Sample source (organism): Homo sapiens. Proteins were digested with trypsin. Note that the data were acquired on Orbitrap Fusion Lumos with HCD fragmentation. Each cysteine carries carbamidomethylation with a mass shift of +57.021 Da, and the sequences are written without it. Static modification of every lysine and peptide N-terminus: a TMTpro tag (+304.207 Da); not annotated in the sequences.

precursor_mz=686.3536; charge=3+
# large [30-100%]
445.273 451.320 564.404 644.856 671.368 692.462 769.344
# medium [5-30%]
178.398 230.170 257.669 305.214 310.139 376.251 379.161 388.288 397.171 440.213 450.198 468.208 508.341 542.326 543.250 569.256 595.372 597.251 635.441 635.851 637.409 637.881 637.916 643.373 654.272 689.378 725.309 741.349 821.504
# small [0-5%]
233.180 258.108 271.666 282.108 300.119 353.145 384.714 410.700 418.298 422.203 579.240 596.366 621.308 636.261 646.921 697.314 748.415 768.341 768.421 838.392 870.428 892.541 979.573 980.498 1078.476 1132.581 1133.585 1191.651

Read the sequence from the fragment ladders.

Neutral precursor mass: 2056.039 Da, from m/z 686.3536 at charge 3+.

y ladder from the C-terminus, baseline water + proton = 19.018:
y1 451.320: +432.302 = K(+304.21)
y2 564.404: +113.084 = L/I
y3 635.441: +71.037 = A
y4 692.462: +57.021 = G
y5 821.504: +129.042 = E
y6 892.541: +71.037 = A
y7 979.573: +87.032 = S
y9 1191.651: +212.078 = maybe D + P; order not shown
From the last y ion up to MH+: 865.40 = a stretch of undetermined residues

Starting from a proton (1.007), the b series reads from the N-terminus:
b1 376.251: +375.244 = A with the terminal +304.21
b2 543.250: +166.999 = S(+79.97)
b4 769.344: +226.094 = maybe E + P; order not shown
b 1078.476: +309.132 = a stretch of undetermined residues

Joining the ladders at b 769.344 and y 1191.651: 97.06 = P

So far the sequence reads AS(ph)[gap 226.094]P[gap 212.078]SAEGALK, with masses in place of the unread parts. L = Leu or Ile.

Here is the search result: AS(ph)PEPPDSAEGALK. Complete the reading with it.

PE weighs 226.095, for the gap of 226.094.
PD weighs 212.080, for the gap of 212.078.
Its calculated mass is 2056.037 Da, and the precursor gives 2056.039.

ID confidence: 99%
Identified fragments: {"258.11": "AEG internal", "282.11": "PDS-H2O internal", "300.12": "PDS internal", "305.21": "tag ion", "310.14": "PPD internal", "376.25": "b1", "397.17": "PPDS internal", "445.27": "b2-H3PO4", "451.32": "y1", "468.21": "PPDSA internal", "542.33": "b3-H3PO4", "543.25": "b2", "564.40": "y2", "597.25": "PPDSAE internal", "635.44": "y3", "635.85": "y10-H2O²⁺", "644.86": "y10²⁺", "671.37": "b4-H3PO4", "692.46": "y4", "741.35": "a4", "768.42": "b5-H3PO4", "769.34": "b4", "821.50": "y5", "892.54": "y6", "979.57": "y7", "980.50": "b7-H3PO4", "1078.48": "b7", "1191.65": "y9"}